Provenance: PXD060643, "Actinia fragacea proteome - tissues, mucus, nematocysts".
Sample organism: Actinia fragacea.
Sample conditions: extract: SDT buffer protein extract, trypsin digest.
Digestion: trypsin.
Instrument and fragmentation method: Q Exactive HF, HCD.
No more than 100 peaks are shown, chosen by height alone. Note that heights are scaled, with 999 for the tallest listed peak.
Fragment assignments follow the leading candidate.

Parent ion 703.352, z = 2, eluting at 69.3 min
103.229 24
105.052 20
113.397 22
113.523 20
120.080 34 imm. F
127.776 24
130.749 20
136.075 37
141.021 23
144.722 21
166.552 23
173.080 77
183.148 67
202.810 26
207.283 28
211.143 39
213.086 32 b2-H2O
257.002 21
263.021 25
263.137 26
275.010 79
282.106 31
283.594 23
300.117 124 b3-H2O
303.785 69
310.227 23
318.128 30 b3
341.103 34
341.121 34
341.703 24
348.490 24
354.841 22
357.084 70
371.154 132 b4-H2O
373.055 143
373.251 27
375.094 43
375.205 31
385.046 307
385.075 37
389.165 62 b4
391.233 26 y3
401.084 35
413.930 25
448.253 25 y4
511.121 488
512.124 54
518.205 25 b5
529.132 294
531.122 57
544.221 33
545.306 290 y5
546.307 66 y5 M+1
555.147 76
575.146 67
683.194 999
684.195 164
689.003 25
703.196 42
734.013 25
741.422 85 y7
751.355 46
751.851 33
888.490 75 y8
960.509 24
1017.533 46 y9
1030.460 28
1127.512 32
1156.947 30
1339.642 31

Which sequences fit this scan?
(ac)-STSAEFPVPGPFK [0.99]

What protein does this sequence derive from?
Coactosin-like protein (LOC116291949, A0A6P8HQV9, Actinia tenebrosa), residues 2 to 14.

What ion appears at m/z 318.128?
That peak, m/z 318.128, is b3: the first 3 residues (STS), charge 1+.